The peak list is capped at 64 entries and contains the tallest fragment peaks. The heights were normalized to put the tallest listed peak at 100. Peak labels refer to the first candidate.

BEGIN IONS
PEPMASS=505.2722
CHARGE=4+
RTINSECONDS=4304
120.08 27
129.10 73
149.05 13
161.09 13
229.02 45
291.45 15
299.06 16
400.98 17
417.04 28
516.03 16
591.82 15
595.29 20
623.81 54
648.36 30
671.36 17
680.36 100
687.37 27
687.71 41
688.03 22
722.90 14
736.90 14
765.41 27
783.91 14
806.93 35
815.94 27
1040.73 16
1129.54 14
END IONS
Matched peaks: 161.09: y2 +AA, 623.81: b11(2+), 680.36: b12(2+) +L, 736.90: b13(2+) +I, 765.41: b14(2+) +G, 815.94: b15(2+) +T, 806.93: b15-H2O(2+)
Hits:
#1 KM(+15.99)N(+0.98)GRKQSLGELIGTLNAA: medium, 75%
#2 another sequence or form: very low, 25%

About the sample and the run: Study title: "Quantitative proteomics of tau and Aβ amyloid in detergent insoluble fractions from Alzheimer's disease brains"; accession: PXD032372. Material from Homo sapiens was analysed. Sample conditions: material: frontal cortex; clinical group: Alzheimer's disease. Digestion enzyme: Lys-N. The peptide ions were fragmented by HCD; the mass spectrometer was Orbitrap Eclipse.